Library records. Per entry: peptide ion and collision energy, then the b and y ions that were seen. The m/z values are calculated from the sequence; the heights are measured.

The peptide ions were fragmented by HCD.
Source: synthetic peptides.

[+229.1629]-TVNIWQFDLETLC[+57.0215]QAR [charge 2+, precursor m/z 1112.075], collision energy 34
175.119: 27.0 <y1>
246.156: 6.0 <y2>
331.218: 58.0 <b1>
374.215: 9.0 <y3>
430.286: 46.0 <b2>
534.245: 13.0 <y4>
544.329: 95.0 <b3>
647.329: 9.0 <y5>
657.413: 100.0 <b4>
748.377: 31.0 <y6>
843.493: 41.0 <b5>
877.420: 12.0 <y7>
971.551: 35.0 <b6>
990.504: 78.0 <y8>
1105.531: 22.0 <y9>
1118.620: 11.0 <b7>
1233.646: 29.0 <b8>
1252.599: 25.0 <y10>
1346.731: 4.0 <b9>
1380.658: 17.0 <y11>
1475.773: 8.0 <b10>
1566.737: 28.0 <y12>
1576.821: 2.0 <b11>
1679.821: 4.0 <y13>
1689.905: 2.0 <b12>
1793.864: 6.0 <y14>
1892.932: 2.0 <y15>

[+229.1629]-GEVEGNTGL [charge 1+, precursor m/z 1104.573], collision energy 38
287.192: 16.0 <b1>
416.234: 100.0 <b2>
515.303: 36.0 <b3>
644.345: 40.0 <b4>
701.367: 18.0 <b5>
815.410: 24.0 <b6>
916.457: 4.0 <b7>
973.479: 4.0 <b8>

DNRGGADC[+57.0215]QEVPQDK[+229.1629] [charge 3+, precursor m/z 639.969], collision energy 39
343.646: 5.0 <b7^2>
358.711: 48.0 <y4^2>
376.276: 33.0 <y1>
386.178: 5.0 <b3>
423.662: 4.0 <b8^2>
487.691: 4.0 <b9^2>
491.303: 32.0 <y2>
500.221: 2.0 <b5>
552.212: 8.0 <b10^2>
571.258: 15.0 <b6>
619.361: 22.0 <y3>
686.285: 30.0 <b7>
716.414: 100.0 <y4>
815.482: 5.0 <y5>
846.316: 11.0 <b8>
974.374: 10.0 <b9>
1103.417: 26.0 <b10>
1202.485: 4.0 <b11>

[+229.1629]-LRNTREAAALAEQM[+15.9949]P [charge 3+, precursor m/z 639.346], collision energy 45
116.071: 91.0 <y1>
250.181: 3.0 <b2^2>
263.106: 12.0 <y2>
307.203: 1.0 <b3^2>
343.254: 8.0 <b1>
357.727: 1.0 <b4^2>
435.777: 10.0 <b5^2>
499.355: 6.0 <b2>
500.298: 15.0 <b6^2>
535.817: 7.0 <b7^2>
571.336: 33.0 <b8^2>
606.854: 100.0 <b9^2>
663.396: 81.0 <b10^2>
698.915: 56.0 <b11^2>
714.446: 3.0 <b4>
763.436: 78.0 <b12^2>
827.465: 15.0 <b13^2>
1325.785: 2.0 <b10>

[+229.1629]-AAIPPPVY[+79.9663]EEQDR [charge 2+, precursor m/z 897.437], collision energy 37
175.119: 14.0 <y1>
290.146: 2.0 <y2>
301.207: 25.0 <b1>
372.244: 100.0 <b2>
418.204: 5.0 <y3>
485.328: 55.0 <b3>
547.247: 5.0 <y4>
558.224: 3.0 <y8^2>
582.381: 2.0 <b4>
606.750: 6.0 <y9^2>
655.277: 3.0 <y10^2>
919.319: 2.0 <y6>
1115.441: 7.0 <y8>
1309.546: 16.0 <y10>
1422.630: 1.0 <y11>
1493.667: 1.0 <y12>
1619.756: 1.0 <b12>

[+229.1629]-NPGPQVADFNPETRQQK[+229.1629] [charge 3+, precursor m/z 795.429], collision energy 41
344.213: 100.0 <b1>
376.276: 24.0 <y1>
441.266: 8.0 <b2>
445.274: 26.0 <y5^2>
498.287: 45.0 <b3>
504.334: 17.0 <y2>
558.322: 18.0 <y7^2>
632.393: 17.0 <y3>
688.878: 43.0 <y9^2>
723.399: 29.0 <b5>
746.391: 8.0 <y10^2>
781.910: 17.0 <y11^2>
822.467: 8.0 <b6>
831.444: 12.0 <y12^2>
889.542: 15.0 <y5>
893.504: 5.0 <b7>
895.473: 5.0 <y13^2>
944.000: 15.0 <y14^2>
972.510: 13.0 <y15^2>
1008.531: 21.0 <b8>
1018.584: 4.0 <y6>
1021.037: 28.0 <y16^2>
1115.637: 32.0 <y7>
1229.680: 14.0 <y8>
1269.642: 4.0 <b10>
1376.748: 15.0 <y9>
1491.775: 11.0 <y10>
1562.812: 17.0 <y11>
1661.881: 7.0 <y12>
1886.992: 6.0 <y14>